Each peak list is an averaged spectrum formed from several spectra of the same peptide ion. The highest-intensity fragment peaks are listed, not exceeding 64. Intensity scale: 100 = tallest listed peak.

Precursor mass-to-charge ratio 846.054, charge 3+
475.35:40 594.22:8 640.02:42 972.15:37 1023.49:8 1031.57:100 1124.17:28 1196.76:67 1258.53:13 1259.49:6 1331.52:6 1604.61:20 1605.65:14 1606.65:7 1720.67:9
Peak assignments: y3 (475.35) | y10 2+ (640.02) | y16 2+ (972.15) | b3 (594.22) | b9 (1258.53) | b12 (1604.61) | b16 2+ (1031.57) | b9 isotope (1259.49) | b12 isotope (1605.65)
Top candidate: [+144.1021]-EC[+57.0215]C[+57.0215]HGDLLEC[+57.0215]ADDRADLAK[+144.1021]
Probability: 0.60

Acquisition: The sample comes from Arabidopsis thaliana. Fragmentation | CID. The fragment scans are low resolution (about ±0.5 m/z).